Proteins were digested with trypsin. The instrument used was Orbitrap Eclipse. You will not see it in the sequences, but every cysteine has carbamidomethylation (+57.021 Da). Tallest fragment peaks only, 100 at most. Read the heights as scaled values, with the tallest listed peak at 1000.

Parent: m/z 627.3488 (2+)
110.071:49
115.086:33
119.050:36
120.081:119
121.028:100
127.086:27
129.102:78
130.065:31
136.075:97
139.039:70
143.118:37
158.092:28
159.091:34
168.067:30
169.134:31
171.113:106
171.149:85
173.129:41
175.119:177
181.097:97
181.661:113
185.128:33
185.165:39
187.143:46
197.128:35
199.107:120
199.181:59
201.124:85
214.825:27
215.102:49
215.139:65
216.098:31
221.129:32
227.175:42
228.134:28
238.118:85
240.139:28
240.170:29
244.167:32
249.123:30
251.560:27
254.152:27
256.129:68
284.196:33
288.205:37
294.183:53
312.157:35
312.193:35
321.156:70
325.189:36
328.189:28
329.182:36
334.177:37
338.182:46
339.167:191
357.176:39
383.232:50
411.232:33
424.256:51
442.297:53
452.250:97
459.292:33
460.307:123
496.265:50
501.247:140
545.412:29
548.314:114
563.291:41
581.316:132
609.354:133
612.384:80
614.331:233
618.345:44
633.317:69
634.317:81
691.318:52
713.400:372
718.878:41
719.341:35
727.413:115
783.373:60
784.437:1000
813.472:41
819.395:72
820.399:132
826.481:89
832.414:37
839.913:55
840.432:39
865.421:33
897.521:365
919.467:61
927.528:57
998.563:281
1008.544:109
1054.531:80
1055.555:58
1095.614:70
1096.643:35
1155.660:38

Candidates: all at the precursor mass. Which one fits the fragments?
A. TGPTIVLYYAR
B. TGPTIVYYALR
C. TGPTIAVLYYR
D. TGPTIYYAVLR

Which one? C, TGPTIAVLYYR. Matches among the b and y ions: 9 for A, 9 for B, 12 for C and 10 for D.

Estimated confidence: 0.99
Peaks accounted for: 136.075 -> imm. Y, 143.118 -> internal-AV-CO, 158.092 -> y1-NH3, 171.113 -> internal-AV, 175.119 -> y1, 181.097 -> internal-PT-H2O, 185.128 -> internal-IA, 187.143 -> internal-TI-CO, 197.128 -> internal-TI-H2O, 199.107 -> internal-PT, 215.139 -> internal-TI, 228.134 -> a3, 238.118 -> b3-H2O, 256.129 -> b3, 284.196 -> internal-IAV, 294.183 -> internal-PTI-H2O, 312.193 -> internal-PTI, 321.156 -> y2-NH3, 329.182 -> a4, 338.182 -> y2, 339.167 -> b4-H2O, 357.176 -> b4, 383.232 -> internal-PTIA, 452.250 -> b5-H2O, 501.247 -> y3, 548.314 -> y9++, 614.331 -> y4, 618.345 -> precursor-H2O++, 713.400 -> y5, 784.437 -> y6, 897.521 -> y7, 998.563 -> y8, 1095.614 -> y9